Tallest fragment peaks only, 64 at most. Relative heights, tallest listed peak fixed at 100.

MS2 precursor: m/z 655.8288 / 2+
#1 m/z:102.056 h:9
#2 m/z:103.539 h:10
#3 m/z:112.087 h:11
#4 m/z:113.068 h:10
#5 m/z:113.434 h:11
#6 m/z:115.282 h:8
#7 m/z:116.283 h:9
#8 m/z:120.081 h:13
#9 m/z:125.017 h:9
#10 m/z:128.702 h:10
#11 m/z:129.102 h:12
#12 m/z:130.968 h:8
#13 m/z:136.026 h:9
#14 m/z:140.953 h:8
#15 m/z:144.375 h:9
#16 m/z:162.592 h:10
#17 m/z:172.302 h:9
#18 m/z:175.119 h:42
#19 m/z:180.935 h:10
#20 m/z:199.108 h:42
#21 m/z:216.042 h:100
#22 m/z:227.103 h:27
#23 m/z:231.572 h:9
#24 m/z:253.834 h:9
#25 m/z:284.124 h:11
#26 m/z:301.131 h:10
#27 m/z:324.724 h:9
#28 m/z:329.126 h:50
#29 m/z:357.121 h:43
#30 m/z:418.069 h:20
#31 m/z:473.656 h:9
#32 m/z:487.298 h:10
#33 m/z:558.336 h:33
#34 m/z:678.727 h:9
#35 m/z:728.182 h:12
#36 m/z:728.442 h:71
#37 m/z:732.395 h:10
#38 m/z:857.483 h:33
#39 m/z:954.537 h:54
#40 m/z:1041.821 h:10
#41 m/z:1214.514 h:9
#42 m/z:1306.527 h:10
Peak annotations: y(1) +R at 175.119; y(4) +QLA at 487.298; y(5) +A at 558.336; y(7) +GL at 728.442; y(8) +E at 857.483; y(9) +P at 954.537; b(2) +LY[Phospho] at 357.121; a(2) at 329.126; internal PE-CO at 199.108; internal PE at 227.103; internal PEG at 284.124; immonium E at 102.056; immonium R-NH3 at 112.087; immonium Y(ph) at 216.042
Assignment: LY[Phospho]PEGLAQLAR
Estimated confidence: confident
Modified residues: phosphorylation on Y2; Error: -0.1 ppm; Intensity explained: 65%; Bonds covered: 6 of 10; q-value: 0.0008; Protein match: V-type proton ATPase subunit d 1 (Atp6v0d1, P51863); Precursor neutral mass: 1309.643 Da; Order not fixed by the main ion series: L1-Y2, G5-L6, Q8-A10

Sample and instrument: The sample was taken from Mus musculus. Digestion: trypsin. The peptide ions were fragmented by HCD.